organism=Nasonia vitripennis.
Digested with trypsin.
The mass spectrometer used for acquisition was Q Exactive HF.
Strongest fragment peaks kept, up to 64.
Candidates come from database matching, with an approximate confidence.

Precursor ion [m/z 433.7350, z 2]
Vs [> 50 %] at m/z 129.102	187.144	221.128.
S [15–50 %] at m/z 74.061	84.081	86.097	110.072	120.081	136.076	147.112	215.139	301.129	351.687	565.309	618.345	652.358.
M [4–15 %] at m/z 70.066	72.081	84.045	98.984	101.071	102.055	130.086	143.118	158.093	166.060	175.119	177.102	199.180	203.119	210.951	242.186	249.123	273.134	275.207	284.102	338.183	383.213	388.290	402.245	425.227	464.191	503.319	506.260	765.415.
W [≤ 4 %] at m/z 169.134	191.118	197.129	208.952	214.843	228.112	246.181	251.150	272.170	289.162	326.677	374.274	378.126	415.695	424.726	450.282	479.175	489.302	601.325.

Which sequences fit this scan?
TFDDLKK - 99%

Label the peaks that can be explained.
74.061  a1
84.081  immonium K-NH3
86.097  immonium L/I
120.081  immonium F
129.102  y1-H2O
130.086  y1-NH3
147.112  y1
221.128  a2
249.123  b2
275.207  y2
378.126  int(FDD)
383.213  y6(2+)
388.290  y3
424.726  parent-H2O(2+)
479.175  b4
503.319  y4
618.345  y5
765.415  y6

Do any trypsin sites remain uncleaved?
1, C-terminal to K6.

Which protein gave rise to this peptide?
AAA+ ATPase domain-containing protein (A0A7M7QEI5), residues 501 to 507; number of other genes with the same peptide: 4.

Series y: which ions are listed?
y1, y2, y3, y4, y5 and y6.